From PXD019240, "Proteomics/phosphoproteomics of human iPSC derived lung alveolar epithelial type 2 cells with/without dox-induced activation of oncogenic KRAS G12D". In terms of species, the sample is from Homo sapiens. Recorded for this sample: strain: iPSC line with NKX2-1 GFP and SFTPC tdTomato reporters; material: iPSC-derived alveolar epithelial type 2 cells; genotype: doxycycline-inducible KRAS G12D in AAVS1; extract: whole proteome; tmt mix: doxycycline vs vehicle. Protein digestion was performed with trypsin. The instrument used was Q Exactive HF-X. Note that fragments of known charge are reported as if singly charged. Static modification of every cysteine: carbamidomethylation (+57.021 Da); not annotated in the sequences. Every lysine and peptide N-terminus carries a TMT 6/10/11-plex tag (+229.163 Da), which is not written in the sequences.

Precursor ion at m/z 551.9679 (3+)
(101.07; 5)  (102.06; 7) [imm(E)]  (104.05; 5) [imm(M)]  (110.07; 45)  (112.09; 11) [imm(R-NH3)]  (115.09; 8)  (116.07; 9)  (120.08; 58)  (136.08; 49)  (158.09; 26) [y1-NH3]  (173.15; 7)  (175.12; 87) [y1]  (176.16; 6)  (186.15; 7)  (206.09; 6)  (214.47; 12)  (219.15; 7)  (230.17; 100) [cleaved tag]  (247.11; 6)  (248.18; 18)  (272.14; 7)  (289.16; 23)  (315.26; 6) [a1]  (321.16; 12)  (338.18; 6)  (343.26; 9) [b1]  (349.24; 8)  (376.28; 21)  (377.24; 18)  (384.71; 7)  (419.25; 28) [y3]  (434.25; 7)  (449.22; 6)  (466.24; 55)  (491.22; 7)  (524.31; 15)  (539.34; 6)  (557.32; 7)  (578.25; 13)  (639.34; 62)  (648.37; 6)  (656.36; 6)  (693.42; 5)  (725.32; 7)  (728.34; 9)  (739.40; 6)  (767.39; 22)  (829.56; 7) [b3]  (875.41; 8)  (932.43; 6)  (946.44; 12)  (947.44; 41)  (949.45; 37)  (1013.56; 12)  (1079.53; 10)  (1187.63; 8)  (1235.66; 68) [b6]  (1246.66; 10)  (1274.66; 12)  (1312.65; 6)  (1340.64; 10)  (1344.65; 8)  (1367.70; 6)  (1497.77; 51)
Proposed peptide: LKECMDMLR (60%); something else (40%)
Observed mass: 1652.882 Da